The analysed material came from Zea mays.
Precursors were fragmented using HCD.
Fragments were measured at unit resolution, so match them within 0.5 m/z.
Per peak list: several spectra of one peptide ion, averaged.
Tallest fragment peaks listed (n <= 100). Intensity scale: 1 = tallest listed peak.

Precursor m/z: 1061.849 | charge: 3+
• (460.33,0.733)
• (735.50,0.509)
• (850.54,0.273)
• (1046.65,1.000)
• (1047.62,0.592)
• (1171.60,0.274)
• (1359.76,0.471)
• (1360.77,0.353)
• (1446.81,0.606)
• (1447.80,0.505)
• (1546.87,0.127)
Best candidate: TVQC[Carbamidomethyl]TDPAGQLPC[Carbamidomethyl]PLVSPTDPVDFKPESK (0.90)
Calculated mass: 3182.5264 Da
Peak labels:
| m/z | ion |
|---|---|
| 460.33 | y(4) |
| 735.50 | y(6) |
| 850.54 | y(7) |
| 1046.65 | y(9) |
| 1047.62 | y(9) 13C |
| 1171.60 | b(11) |
| 1359.76 | y(12) |
| 1360.77 | y(12) 13C |
| 1446.81 | y(13) |
| 1447.80 | y(13) 13C |